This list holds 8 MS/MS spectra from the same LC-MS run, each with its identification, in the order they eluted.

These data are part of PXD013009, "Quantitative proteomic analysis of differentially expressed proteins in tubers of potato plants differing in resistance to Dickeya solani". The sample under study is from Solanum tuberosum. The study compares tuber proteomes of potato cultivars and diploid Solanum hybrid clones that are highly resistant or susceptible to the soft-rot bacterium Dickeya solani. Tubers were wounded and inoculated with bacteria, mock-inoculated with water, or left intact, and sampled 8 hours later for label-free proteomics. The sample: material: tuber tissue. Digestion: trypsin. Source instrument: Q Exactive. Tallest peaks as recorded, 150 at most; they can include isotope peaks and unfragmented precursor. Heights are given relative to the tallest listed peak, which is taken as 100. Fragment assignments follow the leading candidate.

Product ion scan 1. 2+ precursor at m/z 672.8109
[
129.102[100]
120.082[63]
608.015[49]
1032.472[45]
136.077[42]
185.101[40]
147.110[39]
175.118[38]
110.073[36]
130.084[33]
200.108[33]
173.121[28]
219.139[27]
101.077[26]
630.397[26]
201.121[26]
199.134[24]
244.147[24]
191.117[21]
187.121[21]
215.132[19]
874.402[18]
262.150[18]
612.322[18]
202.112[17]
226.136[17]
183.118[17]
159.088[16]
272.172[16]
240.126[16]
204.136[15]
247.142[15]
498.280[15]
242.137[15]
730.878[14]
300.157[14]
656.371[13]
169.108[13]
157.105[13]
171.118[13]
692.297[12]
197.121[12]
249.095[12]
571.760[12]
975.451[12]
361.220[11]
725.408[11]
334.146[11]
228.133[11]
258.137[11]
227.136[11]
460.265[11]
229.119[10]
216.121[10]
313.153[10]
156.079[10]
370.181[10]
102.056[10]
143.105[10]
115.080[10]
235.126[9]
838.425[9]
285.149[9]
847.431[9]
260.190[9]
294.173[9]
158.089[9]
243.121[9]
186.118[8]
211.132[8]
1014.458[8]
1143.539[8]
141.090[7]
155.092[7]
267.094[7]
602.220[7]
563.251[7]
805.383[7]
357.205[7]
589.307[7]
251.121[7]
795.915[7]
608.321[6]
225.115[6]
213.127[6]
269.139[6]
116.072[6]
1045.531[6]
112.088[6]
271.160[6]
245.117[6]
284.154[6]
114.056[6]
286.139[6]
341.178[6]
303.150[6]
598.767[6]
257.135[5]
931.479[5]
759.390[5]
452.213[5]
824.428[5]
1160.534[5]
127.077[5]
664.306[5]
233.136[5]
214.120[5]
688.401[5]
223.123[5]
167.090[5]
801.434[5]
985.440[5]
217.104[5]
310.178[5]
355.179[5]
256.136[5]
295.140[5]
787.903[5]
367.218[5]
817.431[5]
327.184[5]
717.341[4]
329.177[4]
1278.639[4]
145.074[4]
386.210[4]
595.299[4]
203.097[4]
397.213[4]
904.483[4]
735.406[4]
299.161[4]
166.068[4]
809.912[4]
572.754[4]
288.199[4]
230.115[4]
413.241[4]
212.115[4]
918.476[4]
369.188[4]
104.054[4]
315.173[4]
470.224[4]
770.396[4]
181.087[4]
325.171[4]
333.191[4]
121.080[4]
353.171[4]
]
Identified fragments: y1 (175.118), y2 (262.150), y3 (361.220), y4 (498.280), y5 (612.322), y6 (725.408), y7 (874.402), y8 (975.451), y9 (1032.472), y10 (1160.534), b1 (114.056), b3 (313.153), y1-NH3 (158.089), y5-NH3 (595.299), y9-H2O (1014.458), y10-H2O^2 (571.760), b3-H2O (295.140), p-NH3^2 (664.306), imm(H) (110.073), imm(R-NH3) (112.088)
Best hit: (ac)-AAQGTC(mmts)LNHVSR
Estimated confidence: 99%
Molecular formula: C53H89N19O18S2
Precursor error: -0.1 ppm
Explained intensity: 16%

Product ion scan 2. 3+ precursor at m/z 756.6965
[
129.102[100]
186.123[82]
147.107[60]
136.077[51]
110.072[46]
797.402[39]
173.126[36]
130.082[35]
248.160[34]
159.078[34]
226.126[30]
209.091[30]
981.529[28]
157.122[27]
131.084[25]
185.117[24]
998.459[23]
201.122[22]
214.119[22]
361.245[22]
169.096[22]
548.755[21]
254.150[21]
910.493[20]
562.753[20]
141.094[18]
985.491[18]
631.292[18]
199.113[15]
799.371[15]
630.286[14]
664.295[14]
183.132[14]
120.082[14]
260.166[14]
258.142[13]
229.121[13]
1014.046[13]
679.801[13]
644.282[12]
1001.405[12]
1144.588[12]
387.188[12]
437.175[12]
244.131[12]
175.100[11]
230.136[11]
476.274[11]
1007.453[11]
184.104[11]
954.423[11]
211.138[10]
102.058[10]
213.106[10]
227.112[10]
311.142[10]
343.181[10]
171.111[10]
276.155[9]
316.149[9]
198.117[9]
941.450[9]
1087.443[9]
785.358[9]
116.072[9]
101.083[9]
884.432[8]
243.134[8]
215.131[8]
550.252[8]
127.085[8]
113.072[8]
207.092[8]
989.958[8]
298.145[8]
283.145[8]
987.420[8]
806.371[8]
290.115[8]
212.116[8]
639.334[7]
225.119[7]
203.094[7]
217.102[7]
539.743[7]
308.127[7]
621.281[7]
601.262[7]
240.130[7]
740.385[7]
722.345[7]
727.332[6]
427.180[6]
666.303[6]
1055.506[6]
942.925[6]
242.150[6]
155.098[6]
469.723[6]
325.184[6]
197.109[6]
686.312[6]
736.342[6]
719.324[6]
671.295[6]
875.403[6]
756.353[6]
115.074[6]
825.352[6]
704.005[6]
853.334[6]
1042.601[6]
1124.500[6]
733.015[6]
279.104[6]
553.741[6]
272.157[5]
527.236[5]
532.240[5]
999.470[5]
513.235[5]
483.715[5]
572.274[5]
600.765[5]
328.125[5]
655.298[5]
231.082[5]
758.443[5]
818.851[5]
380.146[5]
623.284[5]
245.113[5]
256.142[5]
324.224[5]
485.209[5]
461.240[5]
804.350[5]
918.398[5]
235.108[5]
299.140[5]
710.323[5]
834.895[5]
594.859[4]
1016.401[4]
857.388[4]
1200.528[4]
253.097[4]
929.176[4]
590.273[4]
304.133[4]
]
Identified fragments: y2 (248.160), y3 (361.245), y4 (476.274), y5 (639.334), y6 (740.385), y7 (797.402), y8 (910.493), y9 (981.529), y10 (1144.588), y16^2 (941.450), y18^2 (1055.506), y18^3 (704.005), y19^3 (733.015), b2 (159.078), b3 (272.157), b4 (387.188), b10 (1124.500), b10^2 (562.753), b11^2 (644.282), b12^2 (679.801), b13^2 (736.342), b17^2 (954.423), y1-H2O (129.102), y2-NH3^2 (116.072), y17-H2O^2 (989.958), b3-H2O (254.150), b7-NH3 (727.332), b10-H2O^2 (553.741), b12-NH3^2 (671.295), b15-H2O^2 (806.371), a2 (131.084), internal AIG (242.150), internal SLD (316.149), internal TYD (380.146), imm(H) (110.072), imm(Y) (136.077)
Best hit: ASLDDNKQDHYAIGTYDLTK
Estimated confidence: 99%
Molecular formula: C98H150N26O36
Precursor error: -1.3 ppm
Explained intensity: 34%

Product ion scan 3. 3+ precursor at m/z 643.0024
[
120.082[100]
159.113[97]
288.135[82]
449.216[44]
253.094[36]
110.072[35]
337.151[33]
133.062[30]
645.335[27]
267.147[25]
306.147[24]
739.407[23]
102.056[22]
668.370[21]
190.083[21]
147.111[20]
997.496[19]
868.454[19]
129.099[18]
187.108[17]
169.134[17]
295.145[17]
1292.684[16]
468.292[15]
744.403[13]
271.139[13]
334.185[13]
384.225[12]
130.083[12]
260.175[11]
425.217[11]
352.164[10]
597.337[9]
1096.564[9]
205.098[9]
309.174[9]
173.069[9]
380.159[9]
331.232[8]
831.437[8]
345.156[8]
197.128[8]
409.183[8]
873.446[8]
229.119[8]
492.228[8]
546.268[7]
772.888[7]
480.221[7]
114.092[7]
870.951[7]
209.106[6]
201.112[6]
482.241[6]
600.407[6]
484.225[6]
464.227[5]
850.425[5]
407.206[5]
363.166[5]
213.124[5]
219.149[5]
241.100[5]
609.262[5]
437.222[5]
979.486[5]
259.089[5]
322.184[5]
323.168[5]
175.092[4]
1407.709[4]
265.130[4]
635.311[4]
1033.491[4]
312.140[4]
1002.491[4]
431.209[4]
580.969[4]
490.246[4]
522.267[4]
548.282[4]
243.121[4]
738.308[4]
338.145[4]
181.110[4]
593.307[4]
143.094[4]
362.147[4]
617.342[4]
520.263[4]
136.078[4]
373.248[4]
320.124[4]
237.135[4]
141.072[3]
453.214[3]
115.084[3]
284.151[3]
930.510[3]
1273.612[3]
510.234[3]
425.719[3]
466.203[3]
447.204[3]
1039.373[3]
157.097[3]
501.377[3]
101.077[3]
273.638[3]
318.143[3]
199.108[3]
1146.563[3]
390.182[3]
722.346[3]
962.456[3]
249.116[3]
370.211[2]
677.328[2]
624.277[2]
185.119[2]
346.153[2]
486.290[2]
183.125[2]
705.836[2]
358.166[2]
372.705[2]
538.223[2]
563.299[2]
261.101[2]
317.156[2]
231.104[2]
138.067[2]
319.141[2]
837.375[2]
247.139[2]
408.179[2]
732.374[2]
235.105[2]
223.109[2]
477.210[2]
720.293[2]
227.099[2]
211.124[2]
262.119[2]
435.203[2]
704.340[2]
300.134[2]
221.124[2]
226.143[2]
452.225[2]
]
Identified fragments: y1 (147.111), y3 (331.232), y4 (468.292), y5 (597.337), y6 (668.370), y7 (739.407), y7^2 (370.211), y8 (868.454), y9 (997.496), y10 (1096.564), y12 (1292.684), y13 (1407.709), y14^2 (772.888), y16^2 (870.951), y16^3 (580.969), b2 (187.108), b6 (635.311), b7 (732.374), b8 (831.437), b9 (930.510), y9-H2O (979.486), y9-H2O^2 (490.246), a2 (159.113), internal PVH (334.185), internal AEH (338.145), internal VHD (352.164), internal AAEH (409.183), internal PVHD (449.216), internal PVHDP (546.268), internal PVHDPV (645.335), imm(E) (102.056), imm(H) (110.072)
Best hit: SVPVHDPVVEEAAEHAIK
Estimated confidence: 99%
Molecular formula: C85H135N23O28
Precursor error: +0.4 ppm
Explained intensity: 37%

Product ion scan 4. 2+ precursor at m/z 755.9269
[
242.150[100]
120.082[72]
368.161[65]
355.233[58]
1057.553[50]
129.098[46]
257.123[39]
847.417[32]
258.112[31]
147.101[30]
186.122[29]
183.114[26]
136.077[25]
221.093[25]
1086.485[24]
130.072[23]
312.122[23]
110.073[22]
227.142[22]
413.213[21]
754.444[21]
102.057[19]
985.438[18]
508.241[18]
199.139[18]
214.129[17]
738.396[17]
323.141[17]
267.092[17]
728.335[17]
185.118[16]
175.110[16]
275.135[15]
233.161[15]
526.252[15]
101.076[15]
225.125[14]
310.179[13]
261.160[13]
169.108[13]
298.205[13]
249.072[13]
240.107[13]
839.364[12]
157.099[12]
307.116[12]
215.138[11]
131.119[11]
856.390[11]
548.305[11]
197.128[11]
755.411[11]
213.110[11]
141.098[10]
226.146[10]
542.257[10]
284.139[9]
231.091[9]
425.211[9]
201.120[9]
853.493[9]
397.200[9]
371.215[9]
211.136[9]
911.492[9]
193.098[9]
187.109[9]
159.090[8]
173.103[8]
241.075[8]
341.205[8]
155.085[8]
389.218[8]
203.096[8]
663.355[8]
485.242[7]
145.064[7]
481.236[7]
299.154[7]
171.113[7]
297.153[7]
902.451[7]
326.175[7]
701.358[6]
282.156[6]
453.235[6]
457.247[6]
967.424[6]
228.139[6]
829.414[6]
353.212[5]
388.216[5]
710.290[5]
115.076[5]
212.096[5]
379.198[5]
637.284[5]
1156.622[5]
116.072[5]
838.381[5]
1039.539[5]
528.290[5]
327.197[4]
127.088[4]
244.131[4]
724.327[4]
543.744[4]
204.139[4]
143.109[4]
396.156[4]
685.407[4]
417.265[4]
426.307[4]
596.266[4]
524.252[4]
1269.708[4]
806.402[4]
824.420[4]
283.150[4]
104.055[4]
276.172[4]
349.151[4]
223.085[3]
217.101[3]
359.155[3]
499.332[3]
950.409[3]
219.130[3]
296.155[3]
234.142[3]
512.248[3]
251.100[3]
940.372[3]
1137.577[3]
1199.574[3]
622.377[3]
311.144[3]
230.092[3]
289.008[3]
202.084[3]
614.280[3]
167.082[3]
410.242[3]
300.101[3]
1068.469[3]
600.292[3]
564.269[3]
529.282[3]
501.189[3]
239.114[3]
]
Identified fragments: y2 (234.142), y5 (548.305), y8 (847.417), y10 (1057.553), y10^2 (529.282), y11 (1156.622), y12 (1269.708), b2 (242.150), b3 (355.233), y8-H2O (829.414), y10-H2O (1039.539), b2-NH3 (225.125)
Best hit: IQLVPLPSDGKESK
Estimated confidence: 90%
Molecular formula: C67H115N17O22
Precursor error: -0.7 ppm
Explained intensity: 17%

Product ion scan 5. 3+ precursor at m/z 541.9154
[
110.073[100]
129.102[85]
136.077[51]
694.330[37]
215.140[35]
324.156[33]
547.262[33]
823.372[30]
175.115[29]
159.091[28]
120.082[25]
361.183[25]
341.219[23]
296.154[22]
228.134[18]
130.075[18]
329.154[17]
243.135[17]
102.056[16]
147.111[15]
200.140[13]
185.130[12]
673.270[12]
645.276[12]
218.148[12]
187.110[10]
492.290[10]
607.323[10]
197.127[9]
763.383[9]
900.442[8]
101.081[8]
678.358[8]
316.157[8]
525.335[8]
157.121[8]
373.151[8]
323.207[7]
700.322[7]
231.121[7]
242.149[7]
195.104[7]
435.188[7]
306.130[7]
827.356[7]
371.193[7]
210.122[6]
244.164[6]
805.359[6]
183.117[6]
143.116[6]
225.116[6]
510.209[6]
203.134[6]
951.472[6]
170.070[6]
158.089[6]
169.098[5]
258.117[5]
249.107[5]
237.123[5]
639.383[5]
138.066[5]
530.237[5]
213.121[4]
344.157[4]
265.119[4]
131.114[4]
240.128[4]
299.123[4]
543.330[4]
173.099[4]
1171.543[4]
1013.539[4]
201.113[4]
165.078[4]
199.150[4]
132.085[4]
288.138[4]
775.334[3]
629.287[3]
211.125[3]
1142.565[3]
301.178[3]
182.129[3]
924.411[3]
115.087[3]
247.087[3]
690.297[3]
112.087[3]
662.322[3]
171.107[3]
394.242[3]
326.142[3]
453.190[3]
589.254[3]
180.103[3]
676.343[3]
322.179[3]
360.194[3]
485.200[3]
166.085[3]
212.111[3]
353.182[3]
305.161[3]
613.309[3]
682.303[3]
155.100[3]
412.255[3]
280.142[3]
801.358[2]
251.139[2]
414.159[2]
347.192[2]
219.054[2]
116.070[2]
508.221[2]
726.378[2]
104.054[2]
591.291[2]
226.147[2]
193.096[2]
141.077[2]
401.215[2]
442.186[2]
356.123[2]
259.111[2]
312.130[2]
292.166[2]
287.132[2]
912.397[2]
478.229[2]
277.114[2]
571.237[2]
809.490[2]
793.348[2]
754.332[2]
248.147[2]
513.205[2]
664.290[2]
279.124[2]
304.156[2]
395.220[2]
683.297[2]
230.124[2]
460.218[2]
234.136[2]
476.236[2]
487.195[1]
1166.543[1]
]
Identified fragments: y2 (304.156), y3 (361.183), y4 (547.262), y5 (694.330), y6 (823.372), y7 (951.472), y7^2 (476.236), y9 (1171.543), b3 (453.190), b4 (510.209), b5 (673.270), b6 (801.358), y1-NH3 (158.089), y2-NH3 (287.132), y3-NH3 (344.157), y4-NH3 (530.237), y6-H2O (805.359), b2-H2O (306.130), b7-H2O (912.397), a2 (296.154), a5 (645.276), internal WEG (373.151), internal EGYK (478.229), internal KEFW (591.291), imm(E) (102.056), imm(H) (110.073), imm(R-NH3) (112.087), imm(F) (120.082), imm(Y) (136.077), imm(W) (159.091)
Best hit: HWEGYKEFWGER
Estimated confidence: 99%
Molecular formula: C77H98N20O20
Precursor error: -1.4 ppm
Explained intensity: 38%
Apparently also in the isolation window: LELQELHSSLEEAK [z=3] - y1 (147.111), y2 (218.148), b2 (243.135), y3 (347.192), y7 (763.383), y8 (900.442), y10 (1142.565)

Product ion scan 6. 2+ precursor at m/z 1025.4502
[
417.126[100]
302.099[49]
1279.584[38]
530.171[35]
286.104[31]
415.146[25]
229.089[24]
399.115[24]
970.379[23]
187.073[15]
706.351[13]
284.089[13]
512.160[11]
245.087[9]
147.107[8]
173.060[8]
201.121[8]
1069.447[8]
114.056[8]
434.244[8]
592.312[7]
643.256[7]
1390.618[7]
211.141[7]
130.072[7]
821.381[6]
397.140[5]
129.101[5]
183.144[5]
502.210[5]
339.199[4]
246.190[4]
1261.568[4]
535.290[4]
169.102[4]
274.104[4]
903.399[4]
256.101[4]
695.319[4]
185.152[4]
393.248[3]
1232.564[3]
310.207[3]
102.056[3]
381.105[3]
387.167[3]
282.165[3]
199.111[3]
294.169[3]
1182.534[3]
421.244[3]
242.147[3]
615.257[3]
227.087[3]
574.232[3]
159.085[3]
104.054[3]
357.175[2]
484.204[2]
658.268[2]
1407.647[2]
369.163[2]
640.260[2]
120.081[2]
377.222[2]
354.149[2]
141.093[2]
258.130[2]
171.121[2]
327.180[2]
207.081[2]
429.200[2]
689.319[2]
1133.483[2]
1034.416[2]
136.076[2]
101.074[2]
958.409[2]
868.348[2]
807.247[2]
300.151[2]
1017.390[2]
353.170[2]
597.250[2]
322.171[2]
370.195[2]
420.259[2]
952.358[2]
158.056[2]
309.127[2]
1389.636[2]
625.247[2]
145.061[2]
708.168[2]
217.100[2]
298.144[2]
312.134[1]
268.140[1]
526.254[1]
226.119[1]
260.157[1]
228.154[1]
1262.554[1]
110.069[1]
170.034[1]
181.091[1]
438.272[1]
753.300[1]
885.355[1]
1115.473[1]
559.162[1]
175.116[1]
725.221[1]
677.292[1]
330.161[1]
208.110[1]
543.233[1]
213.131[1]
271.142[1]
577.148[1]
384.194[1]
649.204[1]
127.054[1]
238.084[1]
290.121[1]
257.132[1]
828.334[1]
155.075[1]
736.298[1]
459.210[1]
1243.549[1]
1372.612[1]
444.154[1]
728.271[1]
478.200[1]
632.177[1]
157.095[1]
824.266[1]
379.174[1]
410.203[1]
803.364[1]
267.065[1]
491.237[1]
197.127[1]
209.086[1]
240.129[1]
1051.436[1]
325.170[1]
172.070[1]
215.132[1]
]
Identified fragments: y3 (377.222), y4 (434.244), y5 (535.290), y6 (592.312), y7 (706.351), y8 (821.381), y9 (970.379), y10 (1069.447), y11 (1182.534), y12 (1279.584), y13 (1407.647), b1 (114.056), b3 (286.104), b4 (415.146), b5 (530.171), b6 (643.256), y1-H2O (129.101), y8-H2O (803.364), y10-H2O (1051.436), y12-H2O (1261.568), y12-NH3 (1262.554), y13-H2O (1389.636), y13-NH3 (1390.618), y13-H2O^2 (695.319), b4-H2O (397.140), b5-H2O (512.160), b6-H2O (625.247), b7-H2O (753.300), a6 (615.257), internal DGE-H2O (284.089), internal DGE (302.099), internal DIQ (357.175), internal DGED (417.126), internal QPLV (438.272), internal PLVC(mmts) (459.210), internal PLVC(mmts)D (574.232), imm(E) (102.056), imm(M) (104.054)
Best hit: (ac)-ADGEDIQPLVC(mmts)DNGTGMVK
Estimated confidence: 99%
Molecular formula: C83H136N22O32S3
Precursor error: +0.3 ppm
Explained intensity: 60%

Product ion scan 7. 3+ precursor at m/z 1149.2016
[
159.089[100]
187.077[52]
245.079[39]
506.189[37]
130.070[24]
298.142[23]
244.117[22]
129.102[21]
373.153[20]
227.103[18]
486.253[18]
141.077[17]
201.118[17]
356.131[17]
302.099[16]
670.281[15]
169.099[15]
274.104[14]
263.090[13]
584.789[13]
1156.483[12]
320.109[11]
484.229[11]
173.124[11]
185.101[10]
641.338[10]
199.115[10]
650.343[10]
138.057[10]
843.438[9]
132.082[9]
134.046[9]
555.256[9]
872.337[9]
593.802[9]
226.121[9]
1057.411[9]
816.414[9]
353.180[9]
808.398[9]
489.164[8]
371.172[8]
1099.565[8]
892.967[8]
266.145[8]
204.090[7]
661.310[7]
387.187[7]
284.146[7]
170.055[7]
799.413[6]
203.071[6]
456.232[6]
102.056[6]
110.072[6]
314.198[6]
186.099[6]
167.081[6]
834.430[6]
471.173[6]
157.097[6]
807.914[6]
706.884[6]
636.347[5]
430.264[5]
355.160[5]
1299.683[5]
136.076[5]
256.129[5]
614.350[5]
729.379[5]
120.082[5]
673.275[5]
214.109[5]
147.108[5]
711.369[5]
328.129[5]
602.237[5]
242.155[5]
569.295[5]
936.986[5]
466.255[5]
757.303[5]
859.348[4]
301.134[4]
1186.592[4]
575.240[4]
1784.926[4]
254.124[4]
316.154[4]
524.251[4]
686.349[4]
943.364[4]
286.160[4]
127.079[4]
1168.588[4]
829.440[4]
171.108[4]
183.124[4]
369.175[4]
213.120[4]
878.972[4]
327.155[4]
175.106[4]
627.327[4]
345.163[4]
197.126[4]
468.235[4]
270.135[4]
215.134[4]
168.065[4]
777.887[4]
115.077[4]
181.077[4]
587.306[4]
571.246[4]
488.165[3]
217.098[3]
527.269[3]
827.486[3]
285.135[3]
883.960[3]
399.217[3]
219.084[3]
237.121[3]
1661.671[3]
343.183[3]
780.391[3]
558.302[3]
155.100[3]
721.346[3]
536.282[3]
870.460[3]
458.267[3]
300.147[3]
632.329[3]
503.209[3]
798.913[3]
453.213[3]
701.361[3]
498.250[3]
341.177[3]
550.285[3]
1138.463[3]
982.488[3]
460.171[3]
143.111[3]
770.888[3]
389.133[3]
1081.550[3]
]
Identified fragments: y1 (134.046), y2 (263.090), y3 (320.109), y4 (506.189), y15 (1661.671), b4 (486.253), b5 (614.350), b6 (729.379), b7 (816.414), b10 (1099.565), b10^2 (550.285), b11 (1186.592), b11^2 (593.802), b12 (1299.683), b12^2 (650.343), b13^2 (706.884), b15^2 (807.914), b16^2 (843.438), b17 (1784.926), b17^2 (892.967), y2-H2O (245.079), y3-H2O (302.099), b2-H2O (226.121), b2-NH3 (227.103), b3-H2O (355.160), b6-H2O (711.369), b9-H2O (982.488), b10-H2O (1081.550), b11-H2O (1168.588), b11-H2O^2 (584.789), b12-H2O^2 (641.338), b15-H2O^2 (798.913), b16-H2O^2 (834.430), b17-H2O^2 (883.960), internal SDA (274.104), internal PAE (298.142), internal WAD (373.153), internal ISDA (387.187), internal ADSD (389.133), internal PAEWA (555.256), internal PAEWAD (670.281), imm(E) (102.056), imm(W) (159.089)
Best hit: DKELKDSPSVSIISDAVPAEWADSDANVWGED
Estimated confidence: 90%
Molecular formula: C149H225N37O57
Precursor error: -0.4 ppm
Explained intensity: 43%

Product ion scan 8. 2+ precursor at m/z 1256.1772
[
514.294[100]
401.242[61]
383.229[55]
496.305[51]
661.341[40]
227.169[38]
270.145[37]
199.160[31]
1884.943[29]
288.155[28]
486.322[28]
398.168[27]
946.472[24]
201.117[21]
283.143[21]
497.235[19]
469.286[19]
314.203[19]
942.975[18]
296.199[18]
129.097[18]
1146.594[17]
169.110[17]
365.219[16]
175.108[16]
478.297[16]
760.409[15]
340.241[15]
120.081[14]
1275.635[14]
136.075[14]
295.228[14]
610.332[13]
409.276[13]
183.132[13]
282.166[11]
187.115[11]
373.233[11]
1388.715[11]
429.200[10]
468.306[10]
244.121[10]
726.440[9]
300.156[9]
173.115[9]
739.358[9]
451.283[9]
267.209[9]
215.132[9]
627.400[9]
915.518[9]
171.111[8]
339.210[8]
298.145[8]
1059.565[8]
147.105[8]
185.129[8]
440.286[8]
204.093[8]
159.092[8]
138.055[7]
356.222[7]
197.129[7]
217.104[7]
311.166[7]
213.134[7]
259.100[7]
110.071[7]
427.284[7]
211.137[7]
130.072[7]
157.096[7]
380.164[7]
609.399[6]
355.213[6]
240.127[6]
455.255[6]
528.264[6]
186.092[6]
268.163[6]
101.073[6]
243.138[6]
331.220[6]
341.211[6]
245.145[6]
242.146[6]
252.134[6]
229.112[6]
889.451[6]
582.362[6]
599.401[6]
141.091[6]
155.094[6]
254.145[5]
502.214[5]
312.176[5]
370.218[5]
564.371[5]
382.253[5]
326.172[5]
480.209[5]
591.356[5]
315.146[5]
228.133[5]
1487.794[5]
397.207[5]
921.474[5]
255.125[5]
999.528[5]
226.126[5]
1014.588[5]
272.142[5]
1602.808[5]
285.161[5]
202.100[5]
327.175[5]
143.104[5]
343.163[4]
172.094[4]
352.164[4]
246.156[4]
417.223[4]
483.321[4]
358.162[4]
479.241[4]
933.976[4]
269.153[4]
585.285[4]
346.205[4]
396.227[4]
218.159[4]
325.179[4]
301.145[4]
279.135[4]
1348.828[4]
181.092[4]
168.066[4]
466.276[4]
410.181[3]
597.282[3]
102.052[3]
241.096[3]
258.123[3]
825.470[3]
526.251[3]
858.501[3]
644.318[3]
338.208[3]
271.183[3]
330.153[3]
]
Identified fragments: y2 (246.156), y4 (417.223), y6 (661.341), y7 (760.409), y8 (889.451), y9 (946.472), y10 (1059.565), y11 (1146.594), y12 (1275.635), y13 (1388.715), y14 (1487.794), y15 (1602.808), y18 (1884.943), y18^2 (942.975), b4 (401.242), y6-NH3 (644.318), y18-H2O^2 (933.976), b3-H2O (296.199), b4-H2O (383.229), b6-H2O (609.399), internal LPG (268.163), internal ISS-H2O (270.145), internal ISS (288.155), internal LGE (300.156), internal QDV (343.163), internal LPGQ (396.227), internal PGQD (398.168), internal PGQDV (497.235), imm(F) (120.081)
Best hit: LISSLLPGQDVIESLGEVFPGNAR
Estimated confidence: 90%
Molecular formula: C112H183N29O36
Precursor error: +0.7 ppm
Explained intensity: 31%